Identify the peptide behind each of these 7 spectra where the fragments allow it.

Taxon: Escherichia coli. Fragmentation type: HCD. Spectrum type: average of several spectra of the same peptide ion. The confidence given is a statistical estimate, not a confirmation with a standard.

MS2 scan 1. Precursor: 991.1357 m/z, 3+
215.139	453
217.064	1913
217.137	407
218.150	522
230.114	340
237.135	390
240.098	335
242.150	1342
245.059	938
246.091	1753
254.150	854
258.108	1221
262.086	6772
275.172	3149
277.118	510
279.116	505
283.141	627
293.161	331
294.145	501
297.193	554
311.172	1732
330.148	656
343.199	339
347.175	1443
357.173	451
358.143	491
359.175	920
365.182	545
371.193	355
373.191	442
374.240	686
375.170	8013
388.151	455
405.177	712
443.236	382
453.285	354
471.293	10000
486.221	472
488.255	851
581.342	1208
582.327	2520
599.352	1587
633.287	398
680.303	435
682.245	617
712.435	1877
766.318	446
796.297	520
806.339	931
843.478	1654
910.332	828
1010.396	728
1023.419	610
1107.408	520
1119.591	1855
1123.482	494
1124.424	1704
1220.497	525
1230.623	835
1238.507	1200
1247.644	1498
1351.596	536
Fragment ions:
218.150 y2
275.172 y3
374.240 y4
471.293 y5
599.352 y6
712.435 y7
843.478 y8
1119.591 y10
1247.644 y11
262.086 b2
375.170 b3
488.255 b4
806.339 b15++
582.327 y6-NH3
1230.623 y11-NH3
245.059 b2-NH3
311.172 b3-CH4SO
358.143 b3-NH3
347.175 a3
230.114 internal QE-CO
240.098 internal QE-H2O
242.150 internal IQ
254.150 internal PVG
258.108 internal QE
277.118 internal EF
279.116 internal FM
357.173 internal DIQ
371.193 internal IQE
373.191 internal MIQ
405.177 internal QEF
486.221 internal DIQE
ID: M[+15.9949]NIIN[+0.9840]GGEHADNNVDIQEFMIQPVGAK
P(correct): 0.60
Other candidates: M[+15.9949]NIINGGEHADNN[+0.9840]VDIQEFMIQPVGAK - 0.20; M[+15.9949]NIINGGEHADN[+0.9840]NVDIQEFMIQPVGAK - 0.15
The peaks do not settle the modification site.

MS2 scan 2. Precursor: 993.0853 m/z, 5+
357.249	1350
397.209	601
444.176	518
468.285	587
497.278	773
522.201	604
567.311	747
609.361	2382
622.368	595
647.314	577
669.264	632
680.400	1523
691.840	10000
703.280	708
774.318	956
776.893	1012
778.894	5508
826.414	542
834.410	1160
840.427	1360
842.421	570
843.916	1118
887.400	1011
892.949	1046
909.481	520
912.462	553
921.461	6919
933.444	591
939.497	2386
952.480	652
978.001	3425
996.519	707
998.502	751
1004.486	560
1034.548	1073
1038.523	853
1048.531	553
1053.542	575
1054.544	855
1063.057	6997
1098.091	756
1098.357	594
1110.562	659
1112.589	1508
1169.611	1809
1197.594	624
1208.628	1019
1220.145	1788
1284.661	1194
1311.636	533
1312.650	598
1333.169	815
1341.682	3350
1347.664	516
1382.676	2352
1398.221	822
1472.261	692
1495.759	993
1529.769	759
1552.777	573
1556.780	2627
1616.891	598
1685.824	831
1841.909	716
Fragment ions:
357.249 y3
622.368 y6
909.481 y9
1038.523 y10
1208.628 y12
1556.780 y16
778.894 y16++
1685.824 y17
892.949 y18++
1841.909 y19
921.461 y19++
978.001 y20++
1034.548 y21++
1063.057 y22++
1112.589 y23++
397.209 b4
609.361 b6
680.400 b7
840.427 b8
939.497 b9
996.519 b10
1053.542 b11
1110.562 b12
1197.594 b13
468.285 y5-NH3
834.410 y17-H2O++
912.462 y19-H2O++
1054.544 y22-NH3++
1169.611 a13
567.311 internal PDAVIA
ID: LPDAVIAC[+57.0215]VGGGSN[+0.9840]AIGMFADFIN[+0.9840]ETN[+0.9840]VGLIGVEPGGHGIETGEHGAPLK
P(correct): 0.90

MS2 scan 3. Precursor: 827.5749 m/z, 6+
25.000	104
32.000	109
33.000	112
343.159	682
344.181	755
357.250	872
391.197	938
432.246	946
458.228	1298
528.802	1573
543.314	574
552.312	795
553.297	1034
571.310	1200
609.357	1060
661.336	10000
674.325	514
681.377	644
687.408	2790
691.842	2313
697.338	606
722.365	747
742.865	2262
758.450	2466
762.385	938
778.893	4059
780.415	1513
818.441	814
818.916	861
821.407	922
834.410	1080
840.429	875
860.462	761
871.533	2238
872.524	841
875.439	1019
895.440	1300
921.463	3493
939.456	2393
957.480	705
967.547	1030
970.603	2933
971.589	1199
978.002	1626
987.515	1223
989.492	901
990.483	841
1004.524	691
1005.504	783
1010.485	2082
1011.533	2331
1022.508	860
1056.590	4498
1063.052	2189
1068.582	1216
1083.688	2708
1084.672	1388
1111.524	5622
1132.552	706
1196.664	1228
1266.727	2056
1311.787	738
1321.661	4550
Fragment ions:
357.250 y3
778.893 y16++
921.463 y19++
978.002 y20++
1063.052 y22++
780.415 y24+++
895.440 y27+++
609.357 b6
840.429 b8
834.410 y17-H2O++
ID: LPDAVIAC[+57.0215]VGGGSNAIGMFADFIN[+0.9840]ETDVGLIGVEPGGHGIETGEHGAPLK
P(correct): 0.50
Other candidates: LPDAVIAC[+57.0215]VGGGSN[+0.9840]AIGMFADFINETDVGLIGVEPGGHGIETGEHGAPLK - 0.10
The peaks do not settle the modification site.

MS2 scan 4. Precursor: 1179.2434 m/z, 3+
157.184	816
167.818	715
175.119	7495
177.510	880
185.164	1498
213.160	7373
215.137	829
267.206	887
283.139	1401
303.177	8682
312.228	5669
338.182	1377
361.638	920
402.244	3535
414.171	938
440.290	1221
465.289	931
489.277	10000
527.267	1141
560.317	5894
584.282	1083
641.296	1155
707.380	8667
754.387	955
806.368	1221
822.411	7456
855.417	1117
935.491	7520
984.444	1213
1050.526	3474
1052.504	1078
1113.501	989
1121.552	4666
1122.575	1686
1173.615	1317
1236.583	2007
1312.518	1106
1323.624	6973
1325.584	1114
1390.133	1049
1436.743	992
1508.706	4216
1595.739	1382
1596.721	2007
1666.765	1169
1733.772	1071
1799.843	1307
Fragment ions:
175.119 y1
303.177 y2
402.244 y3
489.277 y4
560.317 y5
707.380 y6
822.411 y7
935.491 y8
1050.526 y9
1121.552 y10
1236.583 y11
1323.624 y12
1508.706 y14
1595.739 y15
1666.765 y16
213.160 b2
312.228 b3
185.164 a2
283.139 internal GGPA
1596.721 y15 13C
ID: LVVLGGPAM[+15.9949]NIGLGGGAASSMASGQSDADLDFASVQR
P(correct): 0.45
Other candidates: LVVLGGPAMNIGLGGGAASSM[+15.9949]ASGQSDADLDFASVQR - 0.45
The peaks do not settle the modification site.

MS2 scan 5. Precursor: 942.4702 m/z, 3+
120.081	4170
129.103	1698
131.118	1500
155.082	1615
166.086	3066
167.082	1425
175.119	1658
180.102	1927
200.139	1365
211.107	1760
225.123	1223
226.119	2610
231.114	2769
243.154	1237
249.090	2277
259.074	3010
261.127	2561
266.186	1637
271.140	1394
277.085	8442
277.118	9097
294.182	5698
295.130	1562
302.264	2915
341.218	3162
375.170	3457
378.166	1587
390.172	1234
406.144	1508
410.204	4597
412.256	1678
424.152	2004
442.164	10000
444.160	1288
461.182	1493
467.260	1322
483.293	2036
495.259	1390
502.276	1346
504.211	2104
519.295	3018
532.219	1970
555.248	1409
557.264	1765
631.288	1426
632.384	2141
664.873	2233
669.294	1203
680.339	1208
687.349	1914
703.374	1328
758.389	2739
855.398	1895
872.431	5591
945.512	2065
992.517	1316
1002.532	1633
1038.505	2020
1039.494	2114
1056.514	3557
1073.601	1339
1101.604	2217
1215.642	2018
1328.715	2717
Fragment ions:
166.086 y1
295.130 y2
442.164 y3
555.248 y4
669.294 y5
341.218 b3
412.256 b4
483.293 b5
687.349 b7
758.389 b8
872.431 b9
1056.514 b11
277.118 y2-H2O
378.166 y3-CH4SO
424.152 y3-H2O
225.123 b2-NH3
855.398 b9-NH3
992.517 b11-CH4SO
1038.505 b11-H2O
1039.494 b11-NH3
226.119 internal GPA
271.140 internal GVN
294.182 internal PPV
375.170 internal NIM[+15.9949]
390.172 internal IM[+15.9949]E
467.260 internal PALGQ
504.211 internal NIM[+15.9949]E
519.295 internal PPVGPA
120.081 imm F
ID: LQVAAGM[+15.9949]ANPSPPVGPALGQQGVNIM[+15.9949]EF
P(correct): 0.90

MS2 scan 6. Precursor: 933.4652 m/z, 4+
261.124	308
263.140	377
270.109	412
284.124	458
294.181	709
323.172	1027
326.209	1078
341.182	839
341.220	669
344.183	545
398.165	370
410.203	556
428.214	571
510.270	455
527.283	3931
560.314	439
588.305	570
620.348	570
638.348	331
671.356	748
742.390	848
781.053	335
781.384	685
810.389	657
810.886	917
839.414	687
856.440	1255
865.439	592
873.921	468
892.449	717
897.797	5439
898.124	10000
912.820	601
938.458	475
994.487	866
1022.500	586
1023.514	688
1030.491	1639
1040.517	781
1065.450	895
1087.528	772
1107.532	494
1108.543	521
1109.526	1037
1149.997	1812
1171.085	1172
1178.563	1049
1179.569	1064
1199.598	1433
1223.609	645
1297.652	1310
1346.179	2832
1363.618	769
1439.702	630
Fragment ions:
1087.528 y9
1363.618 y11
873.921 y15++
1030.491 y18++
1171.085 y21++
781.053 y21+++
1199.598 y22++
1297.652 y24++
865.439 y24+++
1346.179 y25++
897.797 y25+++
341.220 b3
671.356 b7
742.390 b8
856.440 b9
1040.517 b11
839.414 b9-NH3
1022.500 b11-H2O
1023.514 b11-NH3
294.181 internal PPV
781.384 y21+++ 13C
898.124 y25+++ 13C
ID: LQVAAGMANPSPPVGPALGQQGVNIM[+15.9949]EFC[+57.0215]KAFN[+0.9840]AKT
P(correct): 0.85

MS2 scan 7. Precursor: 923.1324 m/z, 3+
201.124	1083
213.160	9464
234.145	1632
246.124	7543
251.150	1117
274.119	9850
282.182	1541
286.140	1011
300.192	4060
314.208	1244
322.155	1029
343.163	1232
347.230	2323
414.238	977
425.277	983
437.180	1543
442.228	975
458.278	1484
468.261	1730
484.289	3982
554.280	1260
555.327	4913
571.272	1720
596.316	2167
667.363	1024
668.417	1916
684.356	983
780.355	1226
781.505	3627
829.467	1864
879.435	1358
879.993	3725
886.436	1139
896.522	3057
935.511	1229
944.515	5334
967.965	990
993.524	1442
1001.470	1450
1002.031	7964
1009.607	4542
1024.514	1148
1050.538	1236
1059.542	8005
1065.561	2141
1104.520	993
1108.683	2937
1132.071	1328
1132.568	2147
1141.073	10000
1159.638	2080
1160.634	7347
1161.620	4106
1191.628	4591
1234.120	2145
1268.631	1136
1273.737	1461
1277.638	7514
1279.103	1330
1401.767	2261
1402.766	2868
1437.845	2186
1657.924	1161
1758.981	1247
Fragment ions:
234.145 y2
347.230 y3
484.289 y4
555.327 y5
668.417 y6
896.522 y8
1009.607 y9
1108.683 y10
213.160 b2
300.192 b3
993.524 y18-H2O++
1132.568 y20-H2O++
282.182 b3-H2O
468.261 b4-H2O
437.180 internal SWY
ID: LVSWYDN[+0.9840]ETGYSN[+0.9840]KVLDLIAHISK
P(correct): 0.90